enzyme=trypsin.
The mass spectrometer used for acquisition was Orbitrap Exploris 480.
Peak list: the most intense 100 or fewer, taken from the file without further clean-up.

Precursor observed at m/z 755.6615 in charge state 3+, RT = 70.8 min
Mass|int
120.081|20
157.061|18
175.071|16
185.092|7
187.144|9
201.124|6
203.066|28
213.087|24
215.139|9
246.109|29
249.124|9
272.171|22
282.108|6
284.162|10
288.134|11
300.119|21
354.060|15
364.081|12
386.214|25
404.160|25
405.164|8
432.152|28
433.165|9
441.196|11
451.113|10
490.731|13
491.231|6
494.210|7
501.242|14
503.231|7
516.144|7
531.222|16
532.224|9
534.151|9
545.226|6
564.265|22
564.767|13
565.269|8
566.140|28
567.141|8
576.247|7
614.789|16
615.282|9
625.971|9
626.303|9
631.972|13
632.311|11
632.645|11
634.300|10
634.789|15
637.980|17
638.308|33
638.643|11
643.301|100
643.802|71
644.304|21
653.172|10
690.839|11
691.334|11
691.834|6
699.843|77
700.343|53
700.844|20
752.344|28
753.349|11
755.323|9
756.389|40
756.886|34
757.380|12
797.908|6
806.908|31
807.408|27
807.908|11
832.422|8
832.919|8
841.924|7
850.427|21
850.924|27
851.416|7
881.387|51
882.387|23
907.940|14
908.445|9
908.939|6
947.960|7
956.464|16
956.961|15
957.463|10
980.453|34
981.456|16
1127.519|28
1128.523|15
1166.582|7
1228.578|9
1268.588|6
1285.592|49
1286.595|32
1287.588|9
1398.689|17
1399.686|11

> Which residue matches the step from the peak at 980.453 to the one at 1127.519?
The observed gap, 147.066, agrees with the residue mass of phenylalanine (F), 147.068.

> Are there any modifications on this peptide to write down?
Yes. What should be reported: trioxidation on C3.

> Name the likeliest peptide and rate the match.
1. SDC[Trioxidation]PDSTLLGTFVENHDNPR	highly likely

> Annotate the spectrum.
272.171,y2 +PR
386.214,y3 +N
501.242,y4 +D
752.344,y6 +NH
881.387,y7 +E
441.196,y7++
980.453,y8 +V
490.731,y8++
1127.519,y9 +F
564.265,y9++
1228.578,y10 +T
614.789,y10++
1285.592,y11 +G
643.301,y11++
699.843,y12++ +L
806.908,y14++ +TL
850.427,y15++ +S
907.940,y16++ +D
956.464,y17++ +P
637.980,y17+++
203.066,b2 +SD
354.060,b3 +C[Trioxidation]
451.113,b4 +P
566.140,b5 +D
653.172,b6 +S
634.300,y11-H2O++
634.789,y11-NH3++
690.839,y12-H2O++
797.908,y14-H2O++
175.071,a2
185.092,internal-PD-CO
187.144,internal-TL-CO
213.087,internal-PD
215.139,internal-TL
249.124,internal-TF
282.108,internal-PDS-H2O
300.119,internal-PDS
364.081,internal-DC[Trioxidation]P
120.081,imm(F)
491.231,y8++ isotope
564.767,y9++ isotope
565.269,y9++ 2nd isotope
567.141,b5 isotope
643.802,y11++ isotope
644.304,y11++ 2nd isotope
700.343,y12++ isotope
700.844,y12++ 2nd isotope
753.349,y6 isotope
807.408,y14++ isotope
807.908,y14++ 2nd isotope
850.924,y15++ isotope
882.387,y7 isotope
908.445,y16++ isotope
908.939,y16++ 2nd isotope
956.961,y17++ isotope
957.463,y17++ 2nd isotope
981.456,y8 isotope
1128.523,y9 isotope
1286.595,y11 isotope
1287.588,y11 2nd isotope